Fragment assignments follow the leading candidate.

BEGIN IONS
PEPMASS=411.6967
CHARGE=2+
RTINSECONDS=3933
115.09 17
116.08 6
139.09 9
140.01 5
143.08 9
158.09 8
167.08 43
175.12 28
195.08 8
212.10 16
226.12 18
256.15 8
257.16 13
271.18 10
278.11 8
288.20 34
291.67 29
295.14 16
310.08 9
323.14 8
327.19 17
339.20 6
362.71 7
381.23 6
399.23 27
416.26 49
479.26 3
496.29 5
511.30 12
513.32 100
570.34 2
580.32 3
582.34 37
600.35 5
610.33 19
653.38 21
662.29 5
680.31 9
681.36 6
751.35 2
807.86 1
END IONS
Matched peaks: 175.12 [y1], 288.20 [y2], 416.26 [y3], 513.32 [y4], 257.16 [y4^2], 680.31 [y5], 751.35 [y6], 143.08 [b2], 310.08 [b3], 158.09 [y1-17], 271.18 [y2-17], 399.23 [y3-17], 496.29 [y4-17], 582.34 [y5-98], 662.29 [y5-18], 291.67 [y5-98^2], 653.38 [y6-98], 327.19 [y6-98^2], 212.10 [b3-98], 115.09 [a2], 362.71 [p-98^2], 226.12 [internal-PQ]
Best candidate: AAS[+79.9663]PQIR, probability 99%
Molecular formula: C31H56N11O13P | Theoretical neutral mass: 821.3797 Da | Matched intensity: 73% | Cleavages seen: 6 of 6 | Precursor neutral mass: 821.379 Da

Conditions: The sample analysed here came from Arabidopsis thaliana. Peptides were produced with trypsin as the protease. Spectra were acquired on TripleTOF 5600.